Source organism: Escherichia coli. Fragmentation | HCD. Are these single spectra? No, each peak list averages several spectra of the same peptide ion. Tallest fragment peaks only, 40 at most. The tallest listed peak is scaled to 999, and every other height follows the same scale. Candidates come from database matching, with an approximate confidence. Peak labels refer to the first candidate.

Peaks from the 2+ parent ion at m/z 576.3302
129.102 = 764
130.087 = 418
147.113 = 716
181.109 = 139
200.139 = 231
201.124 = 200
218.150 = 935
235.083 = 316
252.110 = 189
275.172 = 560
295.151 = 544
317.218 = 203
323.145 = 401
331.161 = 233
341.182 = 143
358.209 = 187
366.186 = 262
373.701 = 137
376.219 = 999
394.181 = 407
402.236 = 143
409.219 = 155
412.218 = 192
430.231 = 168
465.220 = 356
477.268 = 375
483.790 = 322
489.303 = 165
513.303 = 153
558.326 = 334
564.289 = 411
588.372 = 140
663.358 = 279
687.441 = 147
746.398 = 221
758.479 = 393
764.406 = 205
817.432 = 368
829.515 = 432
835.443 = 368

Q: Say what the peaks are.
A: y1 +K at 147.11, y2 +A at 218.15, y3 +V at 317.22, y5 +TA at 489.30, y6 +V at 588.37, y7 +V at 687.44, y8 +A at 758.48, y9 +A at 829.52, y10^2+ +H at 483.79, b4 at 323.15, b5 +A at 394.18, b6 +A at 465.22, b7 +V at 564.29, b8 +V at 663.36, b9 +T at 764.41, b10 +A at 835.44, y1-H2O at 129.10, y1-NH3 at 130.09, y2-H2O at 200.14, y2-NH3 at 201.12, b9-H2O at 746.40, b9-H2O^2+ at 373.70, b10-H2O at 817.43, b10-H2O^2+ at 409.22, a4 at 295.15, a5 at 366.19

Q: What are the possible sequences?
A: GGAHAAVVTAVAK (confident, 99%)

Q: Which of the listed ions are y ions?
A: y1, y2, y3, y5, y6, y7, y8, y9 and y10.